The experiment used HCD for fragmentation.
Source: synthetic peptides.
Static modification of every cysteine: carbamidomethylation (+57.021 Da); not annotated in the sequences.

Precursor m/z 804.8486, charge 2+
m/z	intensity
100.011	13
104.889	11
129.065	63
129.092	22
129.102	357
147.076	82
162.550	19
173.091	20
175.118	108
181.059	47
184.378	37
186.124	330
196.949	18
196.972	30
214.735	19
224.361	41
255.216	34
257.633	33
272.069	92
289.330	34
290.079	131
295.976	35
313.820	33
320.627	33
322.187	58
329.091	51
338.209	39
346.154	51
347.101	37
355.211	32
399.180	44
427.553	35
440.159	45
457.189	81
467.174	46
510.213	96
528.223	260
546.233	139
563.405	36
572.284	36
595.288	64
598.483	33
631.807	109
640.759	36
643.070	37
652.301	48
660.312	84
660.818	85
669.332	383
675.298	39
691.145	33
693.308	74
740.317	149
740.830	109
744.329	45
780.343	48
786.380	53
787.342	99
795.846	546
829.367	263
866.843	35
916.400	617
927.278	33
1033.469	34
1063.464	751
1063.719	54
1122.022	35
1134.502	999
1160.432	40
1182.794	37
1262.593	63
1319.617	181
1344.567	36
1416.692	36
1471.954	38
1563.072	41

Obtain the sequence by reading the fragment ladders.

At charge 2+, a precursor m/z of 804.8486 gives a neutral mass of 1607.683 Da.

y series, read from the C-terminus, beginning at water plus a proton (19.018):
y1 175.118: +156.100 = R
y2 322.187: +147.069 = F
y4 572.284: +250.097 = a gap that could be S + Y
y5 669.332: +97.048 = P
y6 829.367: +160.035 = C(+57.02)
y7 916.400: +87.033 = S
y8 1063.464: +147.064 = F
y9 1134.502: +71.038 = A
y10 1262.593: +128.091 = K
y11 1319.617: +57.024 = G
What remains between the final y ion and the whole peptide (MH+)? 289.07 = a gap that could be C(+57.02) + E

Stepping through the b ions from the N-terminus, beginning from a proton (1.007):
b2 290.079: +289.072 = a gap that could be C(+57.02) + E
b3 347.101: +57.022 = G
b5 546.233: +199.132 = a gap that could be A + K
b6 693.308: +147.075 = F
b7 780.343: +87.035 = S

That gives [289.072]GKAFSCP[250.097]FR; these steps do not settle the rest.

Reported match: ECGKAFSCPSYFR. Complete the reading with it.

- EC[Carbamidomethyl]: calculated 289.073, observed 289.072
- SY: calculated 250.095, observed 250.097
The peptide's calculated mass is 1607.686 Da.

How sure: secure
Identified fragments: 175.118 y1 | 322.187 y2 | 572.284 y4 | 669.332 y5 | 829.367 y6 | 916.400 y7 | 1063.464 y8 | 1134.502 y9 | 1262.593 y10 | 631.807 y10 2+ | 1319.617 y11 | 660.312 y11 2+ | 740.317 y12 2+ | 290.079 b2 | 347.101 b3 | 546.233 b5 | 693.308 b6 | 780.343 b7 | 652.301 y5-NH3 | 272.069 b2-H2O | 329.091 b3-H2O | 457.189 b4-H2O | 528.223 b5-H2O | 675.298 b6-H2O | 510.213 b9-H2O 2+ | 795.846 precursor-H2O 2+ | 186.124 internal-GK | 346.154 internal-CGK | 660.818 y11 2+ 13C